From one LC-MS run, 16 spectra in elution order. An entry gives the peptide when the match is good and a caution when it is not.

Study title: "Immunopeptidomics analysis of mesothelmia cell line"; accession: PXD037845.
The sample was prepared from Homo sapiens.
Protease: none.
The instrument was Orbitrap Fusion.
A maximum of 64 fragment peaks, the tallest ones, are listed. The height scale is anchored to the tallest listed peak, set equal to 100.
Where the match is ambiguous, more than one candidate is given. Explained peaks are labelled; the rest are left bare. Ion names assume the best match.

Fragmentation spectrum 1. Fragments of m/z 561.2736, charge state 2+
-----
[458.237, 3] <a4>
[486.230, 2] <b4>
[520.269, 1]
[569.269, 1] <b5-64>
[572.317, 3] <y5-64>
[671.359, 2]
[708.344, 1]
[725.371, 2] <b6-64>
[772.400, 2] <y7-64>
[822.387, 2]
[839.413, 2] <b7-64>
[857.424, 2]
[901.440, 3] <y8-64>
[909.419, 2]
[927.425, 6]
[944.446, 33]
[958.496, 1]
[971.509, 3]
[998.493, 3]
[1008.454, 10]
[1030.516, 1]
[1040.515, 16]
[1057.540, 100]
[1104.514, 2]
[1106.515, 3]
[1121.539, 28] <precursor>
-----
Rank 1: REAEM[Oxidation]RNSI, probability 0.60

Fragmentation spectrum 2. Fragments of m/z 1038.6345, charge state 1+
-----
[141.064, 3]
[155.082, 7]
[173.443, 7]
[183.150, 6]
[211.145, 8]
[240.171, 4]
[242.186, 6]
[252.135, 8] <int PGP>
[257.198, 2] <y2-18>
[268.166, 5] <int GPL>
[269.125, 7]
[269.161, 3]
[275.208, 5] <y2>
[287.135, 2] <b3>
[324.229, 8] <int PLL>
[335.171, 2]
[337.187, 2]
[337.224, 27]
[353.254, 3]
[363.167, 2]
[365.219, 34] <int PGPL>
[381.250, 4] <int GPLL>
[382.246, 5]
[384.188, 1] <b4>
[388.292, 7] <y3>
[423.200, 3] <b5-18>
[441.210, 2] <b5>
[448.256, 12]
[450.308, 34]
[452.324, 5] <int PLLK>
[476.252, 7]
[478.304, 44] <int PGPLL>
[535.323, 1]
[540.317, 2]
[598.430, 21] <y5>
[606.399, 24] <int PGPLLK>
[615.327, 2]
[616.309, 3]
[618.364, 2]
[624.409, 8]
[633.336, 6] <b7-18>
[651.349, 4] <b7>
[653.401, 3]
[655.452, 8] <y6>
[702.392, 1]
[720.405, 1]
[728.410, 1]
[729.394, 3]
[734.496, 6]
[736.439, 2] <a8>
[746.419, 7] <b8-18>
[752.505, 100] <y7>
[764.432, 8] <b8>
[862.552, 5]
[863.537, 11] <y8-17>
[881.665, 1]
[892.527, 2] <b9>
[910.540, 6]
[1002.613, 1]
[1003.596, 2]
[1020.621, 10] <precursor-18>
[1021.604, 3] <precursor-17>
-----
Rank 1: GTQPGPLLKK, probability 0.99
Mods: none; Formula: C47H83N13O13; Calculated monoisotopic mass: 1037.6233 Da; Source protein: Inter-alpha-trypsin inhibitor heavy chain H5 (ITIH5, Q86UX2); Organism: Homo sapiens

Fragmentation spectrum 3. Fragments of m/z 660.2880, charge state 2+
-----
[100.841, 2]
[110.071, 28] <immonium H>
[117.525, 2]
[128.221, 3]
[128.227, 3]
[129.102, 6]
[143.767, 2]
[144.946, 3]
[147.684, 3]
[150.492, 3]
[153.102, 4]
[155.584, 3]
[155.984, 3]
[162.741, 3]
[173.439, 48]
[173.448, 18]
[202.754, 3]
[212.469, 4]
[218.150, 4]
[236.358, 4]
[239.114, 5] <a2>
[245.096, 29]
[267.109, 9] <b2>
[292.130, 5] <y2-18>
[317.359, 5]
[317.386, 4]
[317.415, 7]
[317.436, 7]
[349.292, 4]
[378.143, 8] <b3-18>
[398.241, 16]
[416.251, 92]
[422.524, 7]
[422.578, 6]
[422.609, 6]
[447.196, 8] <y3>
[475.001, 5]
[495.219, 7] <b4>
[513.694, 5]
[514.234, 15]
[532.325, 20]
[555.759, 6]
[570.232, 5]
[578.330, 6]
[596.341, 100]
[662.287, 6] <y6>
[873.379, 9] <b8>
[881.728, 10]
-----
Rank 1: HEEVYAGSHQY, probability 0.90
Mods: none; Formula: C58H78N16O20; Calculated monoisotopic mass: 1318.5578 Da; Source protein: Golgi resident protein GCP60 (ACBD3, Q9H3P7); Organism: Homo sapiens

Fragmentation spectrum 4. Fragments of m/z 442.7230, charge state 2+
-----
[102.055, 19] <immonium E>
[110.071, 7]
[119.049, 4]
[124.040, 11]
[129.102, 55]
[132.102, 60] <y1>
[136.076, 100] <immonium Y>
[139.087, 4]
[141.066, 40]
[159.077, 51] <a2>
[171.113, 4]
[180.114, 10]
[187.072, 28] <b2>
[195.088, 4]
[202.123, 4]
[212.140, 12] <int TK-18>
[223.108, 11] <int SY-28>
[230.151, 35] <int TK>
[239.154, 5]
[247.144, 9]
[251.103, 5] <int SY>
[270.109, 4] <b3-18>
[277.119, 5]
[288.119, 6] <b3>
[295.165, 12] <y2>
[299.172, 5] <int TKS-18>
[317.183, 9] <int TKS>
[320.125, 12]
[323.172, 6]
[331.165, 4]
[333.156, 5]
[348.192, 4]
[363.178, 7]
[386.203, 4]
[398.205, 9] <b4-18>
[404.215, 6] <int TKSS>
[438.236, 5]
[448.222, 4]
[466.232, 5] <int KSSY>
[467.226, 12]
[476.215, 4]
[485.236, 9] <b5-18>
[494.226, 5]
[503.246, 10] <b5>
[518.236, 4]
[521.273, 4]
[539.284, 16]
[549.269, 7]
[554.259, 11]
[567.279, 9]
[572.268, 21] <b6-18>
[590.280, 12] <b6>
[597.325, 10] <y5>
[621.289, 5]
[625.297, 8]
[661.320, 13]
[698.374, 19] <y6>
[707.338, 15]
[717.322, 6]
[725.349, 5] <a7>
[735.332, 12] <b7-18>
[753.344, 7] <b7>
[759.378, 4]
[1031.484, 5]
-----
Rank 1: GETKSSYI, probability 0.99
Mods: none; Formula: C38H61N9O15; Calculated monoisotopic mass: 883.4287 Da; Source protein: tRNA (guanine(27)-N(2))-dimethyltransferase (TRMT1L, Q7Z2T5); Organism: Homo sapiens

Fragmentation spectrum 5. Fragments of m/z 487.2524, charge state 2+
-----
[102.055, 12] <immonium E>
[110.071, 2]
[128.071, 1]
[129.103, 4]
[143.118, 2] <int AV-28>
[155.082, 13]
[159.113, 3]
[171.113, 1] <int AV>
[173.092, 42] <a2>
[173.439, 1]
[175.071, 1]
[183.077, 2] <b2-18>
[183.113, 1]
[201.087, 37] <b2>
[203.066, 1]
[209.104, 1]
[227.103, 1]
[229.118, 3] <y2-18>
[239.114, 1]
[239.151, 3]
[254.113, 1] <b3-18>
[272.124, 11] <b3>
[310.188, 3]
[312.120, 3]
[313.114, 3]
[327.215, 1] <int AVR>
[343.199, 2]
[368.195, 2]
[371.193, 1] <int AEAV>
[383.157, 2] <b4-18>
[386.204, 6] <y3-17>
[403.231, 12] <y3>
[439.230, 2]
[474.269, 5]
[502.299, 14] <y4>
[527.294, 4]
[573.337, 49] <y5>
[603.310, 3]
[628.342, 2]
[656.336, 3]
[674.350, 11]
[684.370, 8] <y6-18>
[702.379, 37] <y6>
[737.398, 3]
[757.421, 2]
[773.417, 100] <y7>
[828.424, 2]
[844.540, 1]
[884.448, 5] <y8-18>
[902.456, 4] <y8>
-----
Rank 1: AEAEAVREV, probability 0.99
Mods: none; Formula: C40H68N12O16; Calculated monoisotopic mass: 972.4876 Da; Source protein: Crooked neck-like protein 1 (CRNKL1, Q9BZJ0); Organism: Homo sapiens

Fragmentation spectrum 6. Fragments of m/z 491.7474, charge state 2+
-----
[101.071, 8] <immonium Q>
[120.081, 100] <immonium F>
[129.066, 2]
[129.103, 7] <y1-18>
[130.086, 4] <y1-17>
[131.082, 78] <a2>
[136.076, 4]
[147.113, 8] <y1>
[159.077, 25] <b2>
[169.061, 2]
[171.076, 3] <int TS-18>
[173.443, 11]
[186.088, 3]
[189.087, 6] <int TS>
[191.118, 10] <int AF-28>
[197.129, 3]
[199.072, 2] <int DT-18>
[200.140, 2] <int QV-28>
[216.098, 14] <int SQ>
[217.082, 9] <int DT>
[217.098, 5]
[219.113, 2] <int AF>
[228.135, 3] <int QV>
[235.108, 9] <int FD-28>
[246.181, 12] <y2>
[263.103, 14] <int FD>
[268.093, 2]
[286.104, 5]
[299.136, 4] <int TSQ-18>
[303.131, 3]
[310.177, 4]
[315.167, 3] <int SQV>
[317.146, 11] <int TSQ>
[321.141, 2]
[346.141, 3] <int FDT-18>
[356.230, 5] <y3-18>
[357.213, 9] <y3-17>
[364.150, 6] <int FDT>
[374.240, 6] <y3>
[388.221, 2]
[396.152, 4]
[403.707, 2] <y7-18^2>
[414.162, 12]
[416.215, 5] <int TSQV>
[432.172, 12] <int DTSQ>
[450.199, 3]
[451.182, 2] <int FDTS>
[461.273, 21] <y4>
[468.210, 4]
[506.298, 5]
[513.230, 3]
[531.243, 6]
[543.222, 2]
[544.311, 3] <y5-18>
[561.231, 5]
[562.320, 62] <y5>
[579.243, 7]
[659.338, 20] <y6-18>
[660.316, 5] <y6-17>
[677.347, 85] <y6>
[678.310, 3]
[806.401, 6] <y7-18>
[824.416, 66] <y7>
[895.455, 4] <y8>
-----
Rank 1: SAFDTSQVK, probability 0.99
Mods: none; Formula: C42H67N11O16; Calculated monoisotopic mass: 981.4767 Da; Source protein: Spectrin alpha chain, non-erythrocytic 1 (SPTAN1, Q13813); Organism: Homo sapiens

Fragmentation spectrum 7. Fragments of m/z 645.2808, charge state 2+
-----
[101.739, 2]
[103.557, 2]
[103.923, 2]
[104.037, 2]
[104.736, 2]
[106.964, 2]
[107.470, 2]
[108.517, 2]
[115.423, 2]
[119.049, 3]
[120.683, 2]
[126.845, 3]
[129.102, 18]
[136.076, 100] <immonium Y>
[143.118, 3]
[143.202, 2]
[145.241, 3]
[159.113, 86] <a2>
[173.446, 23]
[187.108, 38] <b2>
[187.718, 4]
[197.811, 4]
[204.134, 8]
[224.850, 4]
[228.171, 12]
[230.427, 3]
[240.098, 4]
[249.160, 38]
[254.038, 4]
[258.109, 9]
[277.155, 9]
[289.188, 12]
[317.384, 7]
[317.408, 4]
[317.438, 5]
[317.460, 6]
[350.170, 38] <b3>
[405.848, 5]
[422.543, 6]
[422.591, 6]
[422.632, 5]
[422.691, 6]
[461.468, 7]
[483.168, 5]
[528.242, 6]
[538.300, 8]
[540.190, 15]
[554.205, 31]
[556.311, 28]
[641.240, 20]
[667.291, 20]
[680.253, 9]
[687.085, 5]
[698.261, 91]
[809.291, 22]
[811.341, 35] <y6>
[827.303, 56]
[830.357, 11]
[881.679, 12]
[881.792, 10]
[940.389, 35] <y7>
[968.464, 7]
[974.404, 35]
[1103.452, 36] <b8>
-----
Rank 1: VSYEM[Oxidation]YQWPA, probability 0.75

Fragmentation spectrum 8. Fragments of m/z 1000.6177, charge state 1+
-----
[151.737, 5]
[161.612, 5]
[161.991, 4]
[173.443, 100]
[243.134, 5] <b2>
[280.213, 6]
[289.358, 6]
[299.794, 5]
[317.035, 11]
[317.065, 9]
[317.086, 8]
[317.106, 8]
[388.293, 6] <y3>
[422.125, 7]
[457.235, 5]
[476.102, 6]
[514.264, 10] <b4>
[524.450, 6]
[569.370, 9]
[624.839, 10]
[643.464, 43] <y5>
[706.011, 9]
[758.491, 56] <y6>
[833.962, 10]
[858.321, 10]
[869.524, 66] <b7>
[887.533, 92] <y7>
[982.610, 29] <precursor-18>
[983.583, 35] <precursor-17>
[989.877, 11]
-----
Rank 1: IEDRVKKI, probability 0.75 or LEDKRKVL, probability 0.25

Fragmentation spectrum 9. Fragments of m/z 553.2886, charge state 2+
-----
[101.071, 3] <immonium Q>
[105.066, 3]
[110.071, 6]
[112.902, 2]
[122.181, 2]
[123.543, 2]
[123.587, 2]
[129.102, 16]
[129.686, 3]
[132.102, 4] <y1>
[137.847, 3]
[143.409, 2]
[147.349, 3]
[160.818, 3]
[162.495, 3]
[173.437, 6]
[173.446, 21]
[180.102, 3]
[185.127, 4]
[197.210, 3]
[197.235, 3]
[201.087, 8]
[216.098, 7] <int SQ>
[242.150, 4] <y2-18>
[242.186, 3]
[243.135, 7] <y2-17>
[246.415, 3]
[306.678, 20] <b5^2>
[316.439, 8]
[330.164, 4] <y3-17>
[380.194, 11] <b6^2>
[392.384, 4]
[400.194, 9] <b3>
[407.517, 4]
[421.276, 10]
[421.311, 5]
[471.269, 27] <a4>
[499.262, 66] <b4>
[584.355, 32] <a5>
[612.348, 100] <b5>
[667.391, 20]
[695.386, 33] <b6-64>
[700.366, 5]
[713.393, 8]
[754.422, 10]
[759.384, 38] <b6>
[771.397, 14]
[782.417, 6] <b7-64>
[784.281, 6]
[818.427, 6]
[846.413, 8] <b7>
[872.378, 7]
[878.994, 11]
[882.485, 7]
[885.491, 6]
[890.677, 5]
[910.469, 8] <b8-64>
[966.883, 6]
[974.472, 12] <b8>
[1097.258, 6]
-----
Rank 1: RENVIM[Oxidation]SQI, probability 0.99
Mods: oxidation on M6; Formula: C45H80N14O16S; Calculated monoisotopic mass: 1104.5597 Da; Source protein: Serine/threonine-protein phosphatase 2A 65 kDa regulatory subunit A alpha isoform (PPP2R1A, P30153); Organism: Homo sapiens

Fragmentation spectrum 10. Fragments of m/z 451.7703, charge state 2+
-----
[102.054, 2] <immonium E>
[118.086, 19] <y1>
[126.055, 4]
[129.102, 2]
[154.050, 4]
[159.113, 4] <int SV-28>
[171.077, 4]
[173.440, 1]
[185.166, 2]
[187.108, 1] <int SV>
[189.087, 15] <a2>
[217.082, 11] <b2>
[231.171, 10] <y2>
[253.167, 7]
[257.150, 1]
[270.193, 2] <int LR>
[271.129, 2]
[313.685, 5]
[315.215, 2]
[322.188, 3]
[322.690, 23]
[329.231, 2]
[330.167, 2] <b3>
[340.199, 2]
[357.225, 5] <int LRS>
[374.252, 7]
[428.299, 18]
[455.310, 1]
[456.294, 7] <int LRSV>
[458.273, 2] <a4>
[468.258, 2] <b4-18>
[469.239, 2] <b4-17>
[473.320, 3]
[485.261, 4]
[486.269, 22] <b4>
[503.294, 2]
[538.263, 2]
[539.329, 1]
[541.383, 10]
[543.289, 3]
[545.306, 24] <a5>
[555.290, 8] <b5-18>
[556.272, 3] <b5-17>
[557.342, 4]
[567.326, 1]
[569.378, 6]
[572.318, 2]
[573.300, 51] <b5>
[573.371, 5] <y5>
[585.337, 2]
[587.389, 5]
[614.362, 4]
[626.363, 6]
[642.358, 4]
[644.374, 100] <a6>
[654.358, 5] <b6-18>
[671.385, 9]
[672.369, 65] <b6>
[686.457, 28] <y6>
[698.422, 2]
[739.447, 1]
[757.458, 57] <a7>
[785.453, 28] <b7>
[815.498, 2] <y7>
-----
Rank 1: SELRSVLV, probability 0.99
Mods: none; Formula: C39H71N11O13; Calculated monoisotopic mass: 901.5233 Da; Source protein: Membrane-associated tyrosine- and threonine-specific cdc2-inhibitory kinase (PKMYT1, Q99640); Organism: Homo sapiens

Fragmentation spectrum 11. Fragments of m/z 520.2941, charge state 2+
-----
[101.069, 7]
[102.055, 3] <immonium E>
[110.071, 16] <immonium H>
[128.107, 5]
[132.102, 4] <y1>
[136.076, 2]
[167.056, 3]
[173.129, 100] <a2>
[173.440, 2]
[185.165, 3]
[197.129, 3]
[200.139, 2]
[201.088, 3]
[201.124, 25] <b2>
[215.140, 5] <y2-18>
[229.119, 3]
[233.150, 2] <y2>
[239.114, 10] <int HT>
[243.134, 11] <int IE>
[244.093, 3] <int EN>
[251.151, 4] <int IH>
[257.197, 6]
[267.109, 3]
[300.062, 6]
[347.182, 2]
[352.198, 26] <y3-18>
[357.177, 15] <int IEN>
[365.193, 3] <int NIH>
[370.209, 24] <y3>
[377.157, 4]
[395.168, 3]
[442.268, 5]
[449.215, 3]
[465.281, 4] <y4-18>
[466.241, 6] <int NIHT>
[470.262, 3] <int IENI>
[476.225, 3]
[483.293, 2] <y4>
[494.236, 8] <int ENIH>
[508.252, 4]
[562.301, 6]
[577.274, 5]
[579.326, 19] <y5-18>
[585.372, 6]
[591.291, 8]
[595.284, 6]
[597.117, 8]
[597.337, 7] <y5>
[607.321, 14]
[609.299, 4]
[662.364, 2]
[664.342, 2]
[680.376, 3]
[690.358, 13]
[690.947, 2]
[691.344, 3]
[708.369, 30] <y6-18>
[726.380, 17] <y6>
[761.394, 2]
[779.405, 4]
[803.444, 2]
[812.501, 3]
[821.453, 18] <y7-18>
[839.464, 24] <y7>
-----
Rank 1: TVIENIHTI, probability 0.99
Mods: none; Formula: C46H78N12O15; Calculated monoisotopic mass: 1038.5710 Da; Source protein: Ubiquitin carboxyl-terminal hydrolase 24 (USP24, Q9UPU5); Organism: Homo sapiens
Another precursor seems to contribute: HEQLTVAEI, charge 2, m/z 520.28; its peaks: 267.109 is b2, 395.168 is b3, 508.252 is b4, 609.299 is b5, 779.405 is b7

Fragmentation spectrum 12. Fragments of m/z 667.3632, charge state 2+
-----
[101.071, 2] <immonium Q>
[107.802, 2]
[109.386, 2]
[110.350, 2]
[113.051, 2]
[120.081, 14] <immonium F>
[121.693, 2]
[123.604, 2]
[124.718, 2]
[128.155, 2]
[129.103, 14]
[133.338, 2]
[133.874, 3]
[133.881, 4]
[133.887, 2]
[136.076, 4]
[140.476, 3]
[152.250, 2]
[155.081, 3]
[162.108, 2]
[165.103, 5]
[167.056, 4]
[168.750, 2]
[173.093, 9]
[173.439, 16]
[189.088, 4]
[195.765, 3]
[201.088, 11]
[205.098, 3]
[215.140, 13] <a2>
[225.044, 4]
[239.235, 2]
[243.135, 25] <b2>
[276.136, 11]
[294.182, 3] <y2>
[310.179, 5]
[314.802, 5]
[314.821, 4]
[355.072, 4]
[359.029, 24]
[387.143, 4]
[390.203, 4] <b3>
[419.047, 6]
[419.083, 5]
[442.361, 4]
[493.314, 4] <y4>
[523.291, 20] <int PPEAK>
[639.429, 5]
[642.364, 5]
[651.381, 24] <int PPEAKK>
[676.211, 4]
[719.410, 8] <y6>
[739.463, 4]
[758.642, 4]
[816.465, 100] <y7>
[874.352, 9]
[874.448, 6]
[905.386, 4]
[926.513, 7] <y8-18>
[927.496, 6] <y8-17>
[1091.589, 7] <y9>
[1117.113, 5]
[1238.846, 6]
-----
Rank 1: IEFQPPEAKKF, probability 0.99
Mods: none; Formula: C64H96N14O17; Calculated monoisotopic mass: 1332.7078 Da; Source protein: (E3-independent) E2 ubiquitin-conjugating enzyme (UBE2O, Q9C0C9); Organism: Homo sapiens

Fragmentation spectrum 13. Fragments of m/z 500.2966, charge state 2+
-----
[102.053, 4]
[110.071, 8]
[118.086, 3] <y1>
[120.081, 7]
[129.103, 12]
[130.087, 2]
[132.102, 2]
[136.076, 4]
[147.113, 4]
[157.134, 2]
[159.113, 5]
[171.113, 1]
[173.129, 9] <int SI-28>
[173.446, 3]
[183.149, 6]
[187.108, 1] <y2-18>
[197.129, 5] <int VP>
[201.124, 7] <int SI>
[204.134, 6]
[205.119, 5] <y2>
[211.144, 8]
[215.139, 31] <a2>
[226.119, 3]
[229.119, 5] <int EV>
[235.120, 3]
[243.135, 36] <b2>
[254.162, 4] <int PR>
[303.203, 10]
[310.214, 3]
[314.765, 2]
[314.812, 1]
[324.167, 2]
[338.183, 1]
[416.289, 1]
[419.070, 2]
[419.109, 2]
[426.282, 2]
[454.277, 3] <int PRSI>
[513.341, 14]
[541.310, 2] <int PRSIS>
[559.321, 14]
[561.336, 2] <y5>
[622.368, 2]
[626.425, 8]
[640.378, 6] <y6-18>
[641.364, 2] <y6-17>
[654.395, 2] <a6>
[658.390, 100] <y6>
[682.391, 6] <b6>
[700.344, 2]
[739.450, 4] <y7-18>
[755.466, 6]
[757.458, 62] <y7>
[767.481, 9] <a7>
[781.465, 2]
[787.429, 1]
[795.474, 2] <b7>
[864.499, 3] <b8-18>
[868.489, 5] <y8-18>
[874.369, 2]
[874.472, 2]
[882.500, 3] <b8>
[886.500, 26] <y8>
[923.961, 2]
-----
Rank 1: LEVPRSISV, probability 0.85 or LEVPSRVTV, probability 0.15
Mods: none; Formula: C44H78N12O14; Calculated monoisotopic mass: 998.5760 Da; Source protein: Pleckstrin homology domain-containing family A member 7 (PLEKHA7, Q6IQ23); Organism: Homo sapiens
Another precursor seems to contribute: GSVELPIVGK, charge 2, m/z 499.80; its peaks: 147.113 is y1, 204.134 is y2, 303.203 is y3, 416.289 is y4, 513.341 is y5, 626.425 is y6, 755.466 is y7

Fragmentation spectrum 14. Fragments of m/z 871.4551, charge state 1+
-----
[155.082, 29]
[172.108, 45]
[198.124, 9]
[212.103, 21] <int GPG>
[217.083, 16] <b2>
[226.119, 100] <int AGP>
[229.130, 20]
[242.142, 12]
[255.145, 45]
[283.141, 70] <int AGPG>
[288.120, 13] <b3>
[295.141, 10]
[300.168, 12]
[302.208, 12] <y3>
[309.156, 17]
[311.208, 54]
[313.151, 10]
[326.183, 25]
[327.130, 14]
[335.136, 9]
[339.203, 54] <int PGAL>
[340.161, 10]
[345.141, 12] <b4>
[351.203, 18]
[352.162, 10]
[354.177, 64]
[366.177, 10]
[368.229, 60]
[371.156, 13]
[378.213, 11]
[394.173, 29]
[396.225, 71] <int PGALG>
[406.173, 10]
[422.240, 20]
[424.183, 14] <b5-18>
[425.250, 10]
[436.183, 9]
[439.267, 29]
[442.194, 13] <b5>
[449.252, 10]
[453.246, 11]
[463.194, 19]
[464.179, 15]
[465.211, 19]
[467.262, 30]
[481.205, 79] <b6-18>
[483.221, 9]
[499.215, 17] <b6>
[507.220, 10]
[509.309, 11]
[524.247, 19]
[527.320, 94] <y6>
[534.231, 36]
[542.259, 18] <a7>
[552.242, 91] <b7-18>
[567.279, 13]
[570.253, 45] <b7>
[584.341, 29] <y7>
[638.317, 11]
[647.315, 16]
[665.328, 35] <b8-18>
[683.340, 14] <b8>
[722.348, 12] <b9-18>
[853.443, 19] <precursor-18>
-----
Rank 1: SEAGPGALGL, probability 0.99
Mods: none; Formula: C37H62N10O14; Calculated monoisotopic mass: 870.4447 Da; Source protein: Filamin-B (FLNB, O75369); Organism: Homo sapiens

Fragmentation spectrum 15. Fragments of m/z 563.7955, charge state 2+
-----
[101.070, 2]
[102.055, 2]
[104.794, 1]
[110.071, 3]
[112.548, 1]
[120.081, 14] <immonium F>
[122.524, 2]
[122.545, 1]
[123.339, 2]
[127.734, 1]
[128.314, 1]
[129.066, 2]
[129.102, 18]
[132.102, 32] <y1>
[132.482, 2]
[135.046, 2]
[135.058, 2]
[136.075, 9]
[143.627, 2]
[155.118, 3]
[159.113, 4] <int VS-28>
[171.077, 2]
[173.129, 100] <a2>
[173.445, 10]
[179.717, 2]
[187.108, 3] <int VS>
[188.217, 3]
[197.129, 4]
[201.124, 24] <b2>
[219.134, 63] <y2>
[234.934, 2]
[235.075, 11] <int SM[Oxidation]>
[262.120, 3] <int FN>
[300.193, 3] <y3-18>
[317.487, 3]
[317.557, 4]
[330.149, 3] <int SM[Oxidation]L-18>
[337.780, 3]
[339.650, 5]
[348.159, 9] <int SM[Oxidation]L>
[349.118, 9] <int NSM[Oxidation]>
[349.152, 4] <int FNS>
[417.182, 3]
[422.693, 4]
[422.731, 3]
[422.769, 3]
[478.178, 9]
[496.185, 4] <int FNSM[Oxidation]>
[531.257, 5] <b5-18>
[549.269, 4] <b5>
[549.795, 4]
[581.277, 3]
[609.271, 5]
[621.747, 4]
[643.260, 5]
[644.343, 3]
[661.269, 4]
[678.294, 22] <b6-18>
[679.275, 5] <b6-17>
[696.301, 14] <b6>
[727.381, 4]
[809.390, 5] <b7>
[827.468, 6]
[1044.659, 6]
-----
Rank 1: TVFNSM[Oxidation]LVSI, probability 0.99
Mods: oxidation on M6; Formula: C50H83N11O16S; Calculated monoisotopic mass: 1125.5740 Da; Source protein: Serine palmitoyltransferase small subunit A (SPTSSA, Q969W0); Organism: Homo sapiens

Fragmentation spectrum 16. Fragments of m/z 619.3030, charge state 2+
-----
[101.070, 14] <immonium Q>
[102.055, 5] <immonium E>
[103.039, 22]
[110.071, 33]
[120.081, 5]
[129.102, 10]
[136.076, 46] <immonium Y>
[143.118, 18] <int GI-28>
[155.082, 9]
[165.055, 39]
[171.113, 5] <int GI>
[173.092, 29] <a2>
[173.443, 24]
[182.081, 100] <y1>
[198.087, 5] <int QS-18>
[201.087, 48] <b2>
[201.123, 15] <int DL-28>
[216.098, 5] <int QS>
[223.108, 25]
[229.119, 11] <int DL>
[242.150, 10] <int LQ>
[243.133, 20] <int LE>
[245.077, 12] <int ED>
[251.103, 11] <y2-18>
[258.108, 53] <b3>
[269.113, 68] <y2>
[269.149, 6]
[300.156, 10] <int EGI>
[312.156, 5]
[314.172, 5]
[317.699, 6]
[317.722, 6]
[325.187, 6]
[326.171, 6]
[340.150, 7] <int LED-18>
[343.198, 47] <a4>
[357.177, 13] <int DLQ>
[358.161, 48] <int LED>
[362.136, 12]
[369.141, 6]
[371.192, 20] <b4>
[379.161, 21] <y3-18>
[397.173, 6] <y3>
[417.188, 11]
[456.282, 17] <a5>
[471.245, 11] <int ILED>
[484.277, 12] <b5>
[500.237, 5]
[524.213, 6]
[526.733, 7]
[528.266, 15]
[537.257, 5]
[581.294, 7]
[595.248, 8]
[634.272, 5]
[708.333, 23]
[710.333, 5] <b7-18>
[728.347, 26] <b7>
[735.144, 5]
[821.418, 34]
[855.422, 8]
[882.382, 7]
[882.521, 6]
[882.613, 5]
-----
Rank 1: AEGILEDLQSY, probability 0.99
Mods: none; Formula: C54H84N12O21; Calculated monoisotopic mass: 1236.5874 Da; Source protein: CYFIP-related Rac1 interactor B (CYRIB, Q9NUQ9); Organism: Homo sapiens